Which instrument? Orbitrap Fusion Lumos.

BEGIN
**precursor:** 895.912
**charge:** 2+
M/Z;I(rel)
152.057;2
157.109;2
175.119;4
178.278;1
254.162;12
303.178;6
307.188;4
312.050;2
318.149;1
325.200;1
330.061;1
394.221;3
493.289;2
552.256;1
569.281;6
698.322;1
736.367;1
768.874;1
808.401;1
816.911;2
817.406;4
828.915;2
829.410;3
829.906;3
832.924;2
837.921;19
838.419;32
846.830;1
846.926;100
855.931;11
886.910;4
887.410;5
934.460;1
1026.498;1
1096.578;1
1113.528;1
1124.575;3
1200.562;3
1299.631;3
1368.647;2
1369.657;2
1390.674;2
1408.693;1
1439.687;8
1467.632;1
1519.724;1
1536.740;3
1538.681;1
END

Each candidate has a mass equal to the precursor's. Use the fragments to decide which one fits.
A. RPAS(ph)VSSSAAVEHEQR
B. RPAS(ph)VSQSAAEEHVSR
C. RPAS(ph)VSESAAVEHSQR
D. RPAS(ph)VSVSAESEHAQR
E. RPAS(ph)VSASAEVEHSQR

A; RPAS(ph)VSSSAAVEHEQR.

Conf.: 99%
Assignments:
157.109  y_1-H2O
175.119  y_1
254.162  b_2
303.178  y_2
307.188  b_3-H2O
325.200  b_3
394.221  b_4-H3PO4
493.289  b_5-H3PO4
552.256  y_4-NH3
569.281  y_4
698.322  y_5
768.874  y_15-H3PO4++
846.926  prec-H3PO4++
886.910  prec-H2O++
887.410  prec-H2O++ M+1
1026.498  y_9
1113.528  y_10
1124.575  b_12-H3PO4
1200.562  y_11
1299.631  y_12
1368.647  y_13-H3PO4
1369.657  y_13-H3PO4 M+1
1390.674  b_14-H3PO4
1439.687  y_14-H3PO4
1536.740  y_15-H3PO4